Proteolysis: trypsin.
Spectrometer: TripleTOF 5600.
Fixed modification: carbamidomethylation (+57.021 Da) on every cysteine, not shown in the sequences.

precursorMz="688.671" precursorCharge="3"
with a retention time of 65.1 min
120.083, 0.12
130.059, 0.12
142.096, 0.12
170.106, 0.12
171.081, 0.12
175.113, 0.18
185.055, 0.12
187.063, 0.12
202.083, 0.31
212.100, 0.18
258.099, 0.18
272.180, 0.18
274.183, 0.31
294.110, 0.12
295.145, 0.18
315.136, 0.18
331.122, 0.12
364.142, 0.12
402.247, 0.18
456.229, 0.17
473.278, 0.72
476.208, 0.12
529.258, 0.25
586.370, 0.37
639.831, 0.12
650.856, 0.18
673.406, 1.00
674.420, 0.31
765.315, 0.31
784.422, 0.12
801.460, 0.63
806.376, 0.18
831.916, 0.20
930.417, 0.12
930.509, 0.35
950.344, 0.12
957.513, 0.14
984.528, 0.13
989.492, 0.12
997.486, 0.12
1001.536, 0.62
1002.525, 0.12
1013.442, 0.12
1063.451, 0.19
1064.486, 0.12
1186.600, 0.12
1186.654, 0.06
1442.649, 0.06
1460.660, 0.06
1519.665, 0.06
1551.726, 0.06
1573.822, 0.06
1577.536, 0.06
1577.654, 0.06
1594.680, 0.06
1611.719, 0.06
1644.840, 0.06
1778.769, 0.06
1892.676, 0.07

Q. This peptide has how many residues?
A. The peptide is 20 residues long.

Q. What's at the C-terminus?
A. Arginine, written R.

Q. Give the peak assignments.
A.
| m/z | ion |
|---|---|
| 274.183 | y2 |
| 402.247 | y3 |
| 473.278 | y4 |
| 586.370 | y5 |
| 673.406 | y6 |
| 801.460 | y7 |
| 930.509 | y8 |
| 1001.536 | y9 |
| 831.916 | y16^2+ |
| 202.083 | b2 |
| 331.122 | b3 |
| 765.315 | b7 |
| 1063.451 | b11 |
| 784.422 | y7-NH3 |
| 984.528 | y9-NH3 |
| 1644.840 | y16-H2O |
| 185.055 | b2-NH3 |

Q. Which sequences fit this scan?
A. SNEAYAEAGGIAEQSIAQVR 0.99